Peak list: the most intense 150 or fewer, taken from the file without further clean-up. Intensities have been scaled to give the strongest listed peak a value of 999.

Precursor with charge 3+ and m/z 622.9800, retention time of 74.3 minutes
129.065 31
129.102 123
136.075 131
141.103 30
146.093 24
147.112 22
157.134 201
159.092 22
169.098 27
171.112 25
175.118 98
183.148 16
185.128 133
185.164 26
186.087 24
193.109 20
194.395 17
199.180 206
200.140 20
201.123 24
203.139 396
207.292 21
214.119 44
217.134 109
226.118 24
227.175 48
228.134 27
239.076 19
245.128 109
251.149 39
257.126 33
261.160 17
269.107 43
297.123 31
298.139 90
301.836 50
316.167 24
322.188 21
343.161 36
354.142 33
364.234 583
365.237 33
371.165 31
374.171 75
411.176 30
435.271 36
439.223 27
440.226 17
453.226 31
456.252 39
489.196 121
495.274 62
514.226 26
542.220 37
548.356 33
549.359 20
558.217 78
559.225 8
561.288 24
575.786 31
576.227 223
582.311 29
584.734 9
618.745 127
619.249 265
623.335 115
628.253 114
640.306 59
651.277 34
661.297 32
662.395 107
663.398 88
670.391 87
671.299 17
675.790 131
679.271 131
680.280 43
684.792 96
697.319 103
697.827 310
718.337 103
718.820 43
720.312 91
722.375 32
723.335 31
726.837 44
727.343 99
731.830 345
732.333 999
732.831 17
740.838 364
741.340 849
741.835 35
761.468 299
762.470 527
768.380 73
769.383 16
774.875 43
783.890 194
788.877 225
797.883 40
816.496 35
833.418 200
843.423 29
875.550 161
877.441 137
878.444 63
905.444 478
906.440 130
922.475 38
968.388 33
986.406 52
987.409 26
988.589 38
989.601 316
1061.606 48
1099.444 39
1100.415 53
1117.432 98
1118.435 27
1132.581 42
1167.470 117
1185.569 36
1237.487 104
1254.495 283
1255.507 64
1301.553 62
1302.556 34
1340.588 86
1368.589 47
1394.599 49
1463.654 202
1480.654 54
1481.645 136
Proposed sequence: ILHMSWHPFEDSIAIA
Certainty: 0.99
Modified residues: none | Mass error: +2.5 ppm | Cleavages seen: 9 of 15 | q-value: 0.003 | Taxon: Sordaria macrospora | Precursor neutral mass: 1865.918 Da | Termini: one end was not made by the enzyme | Residues the ladder does not order: P8-D11, I13-A14, I15-A16
Fragment annotation: {"159.092": "imm(W)", "185.128": "y2-H2O", "199.180": "a2", "203.139": "y2", "227.175": "b2", "364.234": "b3", "365.237": "b3 isotope", "374.171": "internal PFE", "411.176": "internal SWH", "453.226": "b7^2", "489.196": "internal PFED", "495.274": "b4", "542.220": "internal HMSW", "576.227": "internal PFEDS", "582.311": "b5", "697.319": "b11^2", "731.830": "b12-H2O^2", "740.838": "b12^2", "768.380": "b6", "769.383": "b6 isotope", "905.444": "b7", "906.440": "b7 isotope", "1480.654": "b12"}

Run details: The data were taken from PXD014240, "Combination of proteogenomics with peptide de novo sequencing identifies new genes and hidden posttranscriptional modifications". Taxon: Sordaria macrospora. The sample: strain: R19027 (wild type); genotype: wild type; genome: PRJNA391581; material: mycelium; time: 7 days; medium: BMM liquid medium; method: trypsin digestion, pH 8. The proteins underwent trypsin digestion.